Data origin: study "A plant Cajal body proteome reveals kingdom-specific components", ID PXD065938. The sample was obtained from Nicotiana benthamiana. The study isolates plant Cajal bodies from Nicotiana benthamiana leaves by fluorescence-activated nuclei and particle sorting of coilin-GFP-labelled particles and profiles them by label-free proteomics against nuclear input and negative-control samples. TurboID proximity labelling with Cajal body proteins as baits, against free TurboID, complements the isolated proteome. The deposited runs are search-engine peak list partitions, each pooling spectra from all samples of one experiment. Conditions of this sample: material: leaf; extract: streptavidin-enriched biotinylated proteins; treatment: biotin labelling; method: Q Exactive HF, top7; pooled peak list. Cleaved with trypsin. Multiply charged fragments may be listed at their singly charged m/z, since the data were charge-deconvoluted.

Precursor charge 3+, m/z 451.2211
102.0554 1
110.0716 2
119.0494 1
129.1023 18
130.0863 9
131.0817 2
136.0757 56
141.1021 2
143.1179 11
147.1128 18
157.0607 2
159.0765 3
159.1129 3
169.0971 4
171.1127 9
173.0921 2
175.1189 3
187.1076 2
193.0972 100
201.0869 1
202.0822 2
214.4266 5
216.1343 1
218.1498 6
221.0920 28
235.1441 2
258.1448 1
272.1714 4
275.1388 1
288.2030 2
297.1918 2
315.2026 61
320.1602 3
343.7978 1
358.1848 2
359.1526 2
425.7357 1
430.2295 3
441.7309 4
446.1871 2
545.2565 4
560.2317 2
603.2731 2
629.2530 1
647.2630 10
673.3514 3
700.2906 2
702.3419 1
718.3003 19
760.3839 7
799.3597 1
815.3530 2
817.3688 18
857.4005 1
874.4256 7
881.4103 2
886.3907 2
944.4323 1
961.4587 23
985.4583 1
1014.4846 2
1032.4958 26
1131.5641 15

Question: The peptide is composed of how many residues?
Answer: Length: 13 residues.

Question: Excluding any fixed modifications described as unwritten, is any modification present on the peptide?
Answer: No, none.

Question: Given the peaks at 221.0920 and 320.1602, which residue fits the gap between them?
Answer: That is a gap of 99.0682, so it matches valine (V) (residue mass 99.0684).

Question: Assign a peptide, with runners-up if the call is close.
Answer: GYVASNSKDDPAK (prob. 99%)

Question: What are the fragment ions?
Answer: y1 at 147.11, y2 at 218.15, y3 at 315.20, y4 at 430.23, y5 at 545.26, y6 at 673.35, y7 at 760.38, y8 at 874.43, y9 at 961.46, y10 at 1032.50, y11 at 1131.56, b2 at 221.09, b3 at 320.16, b12^2+ at 603.27, y1-H2O at 129.10, y1-NH3 at 130.09, y3-H2O at 297.19, y8-NH3 at 857.40, y9-NH3 at 944.43, y10-H2O at 1014.48, a2 at 193.10, int. AS-CO at 131.08, int. PA-CO at 141.10, int. VA-CO at 143.12, int. AS at 159.08, int. PA at 169.10, int. VA at 171.11, int. SN at 202.08, int. SK at 216.13, int. VAS at 258.14, int. SKDD at 446.19, immonium Y at 136.08

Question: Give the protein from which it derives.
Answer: LOW QUALITY PROTEIN: elongation factor 1-alpha (LOC107762762, A0AC58SYY9, Nicotiana tabacum), residues 311 to 323 (not unique: other genes encoding it, 1).

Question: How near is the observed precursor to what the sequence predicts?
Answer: A theoretical m/z of 451.2211 puts the error at -0.1 ppm.

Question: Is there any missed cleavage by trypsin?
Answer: 1, on the C-terminal side of K8.